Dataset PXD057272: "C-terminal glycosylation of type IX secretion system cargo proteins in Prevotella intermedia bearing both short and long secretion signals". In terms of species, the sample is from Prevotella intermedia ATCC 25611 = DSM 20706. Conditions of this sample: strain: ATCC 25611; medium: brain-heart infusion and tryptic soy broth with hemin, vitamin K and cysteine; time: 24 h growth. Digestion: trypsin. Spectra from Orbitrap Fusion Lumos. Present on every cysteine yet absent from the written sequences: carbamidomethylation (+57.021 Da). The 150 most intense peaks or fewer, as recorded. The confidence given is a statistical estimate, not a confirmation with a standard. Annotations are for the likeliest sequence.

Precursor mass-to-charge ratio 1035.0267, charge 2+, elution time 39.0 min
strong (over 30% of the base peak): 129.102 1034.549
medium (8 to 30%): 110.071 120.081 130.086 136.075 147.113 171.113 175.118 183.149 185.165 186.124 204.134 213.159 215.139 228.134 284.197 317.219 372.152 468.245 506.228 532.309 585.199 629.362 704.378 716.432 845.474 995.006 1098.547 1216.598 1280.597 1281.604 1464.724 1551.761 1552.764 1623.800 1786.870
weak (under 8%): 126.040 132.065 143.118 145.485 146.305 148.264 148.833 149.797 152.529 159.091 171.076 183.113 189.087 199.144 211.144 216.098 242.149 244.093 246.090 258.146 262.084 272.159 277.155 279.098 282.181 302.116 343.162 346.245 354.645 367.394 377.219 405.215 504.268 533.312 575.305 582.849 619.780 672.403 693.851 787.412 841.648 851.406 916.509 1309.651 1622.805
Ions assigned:
147.113,y1+ +K
346.245,y3+ +KA
532.309,y5+ +GE
716.432,y7+ +IA
845.474,y8+ +E
916.509,y9+ +A
1464.724,y14+
1551.761,y15+ +S
1622.805,y16+ +A
171.113,b2+ +GI
284.197,b3+ +I
129.102,y1-H2O+
130.086,y1-NH3+
143.118,a2+
242.149,int IAG
120.081,immonium F
136.075,immonium Y
533.312,y5+ isotope
1552.764,y15+ isotope
1623.800,y16+ isotope
Candidate: GIIYASSEANFAEIAGEKAK - 99%
Mods: none
Formula: C92H145N23O31
Precursor mass error: -4.3 ppm
Bond coverage: 11 of 19
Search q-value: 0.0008
From protein: Orotidine 5'-phosphate decarboxylase (pyrF, A0A2A6EHV6)
Position in protein: 241-260
Taxon: Prevotella intermedia